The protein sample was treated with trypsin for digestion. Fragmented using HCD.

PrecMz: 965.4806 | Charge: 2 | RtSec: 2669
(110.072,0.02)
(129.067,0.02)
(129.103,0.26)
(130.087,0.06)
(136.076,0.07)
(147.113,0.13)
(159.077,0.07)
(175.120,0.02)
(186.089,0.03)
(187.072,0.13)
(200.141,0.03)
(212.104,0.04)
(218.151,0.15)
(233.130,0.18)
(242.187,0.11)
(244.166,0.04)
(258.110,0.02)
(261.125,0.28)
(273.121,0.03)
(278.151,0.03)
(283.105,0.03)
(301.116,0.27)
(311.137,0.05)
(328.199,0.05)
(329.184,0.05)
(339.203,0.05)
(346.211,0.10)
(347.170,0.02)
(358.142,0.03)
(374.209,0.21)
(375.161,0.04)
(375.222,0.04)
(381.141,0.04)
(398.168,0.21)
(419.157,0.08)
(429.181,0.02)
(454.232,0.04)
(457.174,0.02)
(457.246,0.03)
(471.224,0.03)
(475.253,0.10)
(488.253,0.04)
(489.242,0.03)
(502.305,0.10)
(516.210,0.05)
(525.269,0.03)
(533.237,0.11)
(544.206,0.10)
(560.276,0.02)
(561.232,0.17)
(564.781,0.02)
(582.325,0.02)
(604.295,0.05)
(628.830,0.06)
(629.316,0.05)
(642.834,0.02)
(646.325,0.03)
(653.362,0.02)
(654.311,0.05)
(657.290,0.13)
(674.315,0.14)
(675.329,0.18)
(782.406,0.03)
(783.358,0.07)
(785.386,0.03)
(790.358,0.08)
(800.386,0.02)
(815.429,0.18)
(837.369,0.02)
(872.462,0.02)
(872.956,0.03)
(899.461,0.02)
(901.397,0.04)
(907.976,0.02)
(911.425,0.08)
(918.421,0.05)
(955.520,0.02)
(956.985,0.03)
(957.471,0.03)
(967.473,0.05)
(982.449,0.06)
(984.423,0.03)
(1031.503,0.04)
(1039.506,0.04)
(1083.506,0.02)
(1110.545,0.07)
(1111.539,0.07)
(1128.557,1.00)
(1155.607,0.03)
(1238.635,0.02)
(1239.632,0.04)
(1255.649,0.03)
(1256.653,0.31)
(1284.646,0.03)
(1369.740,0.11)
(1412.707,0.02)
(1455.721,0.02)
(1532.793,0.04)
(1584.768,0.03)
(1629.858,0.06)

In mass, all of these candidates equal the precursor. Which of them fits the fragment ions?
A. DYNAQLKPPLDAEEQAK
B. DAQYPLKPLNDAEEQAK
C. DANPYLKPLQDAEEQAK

The peptide is DANPYLKPLQDAEEQAK (C).

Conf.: 0.99
Fragment matches:
- y1-H2O, 129.103
- y1-NH3, 130.087
- immonium Y, 136.076
- y1, 147.113
- a2, 159.077
- AN internal, 186.089
- b2, 187.072
- y2-H2O, 200.141
- NP internal, 212.104
- y2, 218.151
- PY-CO internal, 233.130
- LK internal, 242.187
- EQ internal, 258.110
- PY internal, 261.125
- a3, 273.121
- b3-H2O, 283.105
- b3, 301.116
- y3-H2O, 328.199
- y3-NH3, 329.184
- PLQ internal, 339.203
- y3, 346.211
- PYL internal, 374.209
- b4-NH3, 381.141
- b4, 398.168
- PLQD internal, 454.232
- y4-H2O, 457.246
- y4, 475.253
- NPYL internal, 488.253
- PYLK internal, 502.305
- PLQDA internal, 525.269
- a5, 533.237
- b5-NH3, 544.206
- b5, 561.232
- y10^2+, 564.781
- y5, 604.295
- y11^2+, 628.830
- a6, 646.325
- PLQDAE internal, 654.311
- b6-NH3, 657.290
- b6, 674.315
- y6, 675.329
- b7-NH3, 785.386
- y7, 790.358
- y14^2+, 815.429
- y15^2+, 872.462
- y15^2+ isotope, 872.956
- b8, 899.461
- y8-NH3, 901.397
- y16^2+, 907.976
- y8, 918.421
- y9, 1031.503
- y10-H2O, 1110.545
- y10-NH3, 1111.539
- y10, 1128.557
- y11-H2O, 1238.635
- y11-NH3, 1239.632
- b11, 1255.649
- y11, 1256.653
- y12, 1369.740
- b13, 1455.721
- y13, 1532.793
- b14, 1584.768
- y14, 1629.858